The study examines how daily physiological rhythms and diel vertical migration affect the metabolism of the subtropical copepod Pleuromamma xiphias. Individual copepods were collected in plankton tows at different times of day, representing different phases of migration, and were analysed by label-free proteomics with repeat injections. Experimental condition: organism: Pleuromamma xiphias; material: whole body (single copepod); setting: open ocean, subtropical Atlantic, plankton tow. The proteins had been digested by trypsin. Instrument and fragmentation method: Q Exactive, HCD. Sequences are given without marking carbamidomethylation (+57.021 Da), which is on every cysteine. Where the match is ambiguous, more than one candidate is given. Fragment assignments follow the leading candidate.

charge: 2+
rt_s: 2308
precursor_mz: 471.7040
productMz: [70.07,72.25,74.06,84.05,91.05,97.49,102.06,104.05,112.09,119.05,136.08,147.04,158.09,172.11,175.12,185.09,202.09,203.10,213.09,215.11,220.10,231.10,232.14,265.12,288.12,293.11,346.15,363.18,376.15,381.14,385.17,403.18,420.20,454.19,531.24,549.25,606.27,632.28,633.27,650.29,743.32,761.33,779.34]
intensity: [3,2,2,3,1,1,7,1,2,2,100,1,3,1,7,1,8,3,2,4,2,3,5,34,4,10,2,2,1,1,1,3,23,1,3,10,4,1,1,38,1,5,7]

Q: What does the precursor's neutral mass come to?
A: In daltons, 941.393, from (m/z − 1.00728) × 2.

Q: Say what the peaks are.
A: 74.06 is imm. T; 84.05 is imm. E-H2O; 102.06 is imm. E; 104.05 is imm. M; 112.09 is imm. R-NH3; 136.08 is imm. Y; 158.09 is y1-NH3+; 175.12 is y1+; 203.10 is int ET-CO; 213.09 is int ET-H2O; 215.11 is y2-NH3+; 231.10 is int ET; 232.14 is y2+; 265.12 is a2+; 288.12 is int TEG; 293.11 is b2+; 346.15 is y3-NH3+; 363.18 is y3+; 376.15 is b3-H2O+; 403.18 is y4-NH3+; 420.20 is y4+; 531.24 is y5-H2O+; 549.25 is y5+; 632.28 is y6-H2O+; 633.27 is y6-NH3+; 650.29 is y6+; 761.33 is y7-H2O+; 779.34 is y7+

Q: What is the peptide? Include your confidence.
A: YETEGMGR 99%

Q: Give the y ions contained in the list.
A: y1, y2, y3, y4, y5, y6 and y7.

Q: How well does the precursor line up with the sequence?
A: Theoretical m/z = 471.7029, thus error = +2.3 ppm.

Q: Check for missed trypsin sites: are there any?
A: No missed sites.

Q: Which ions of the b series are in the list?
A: b2.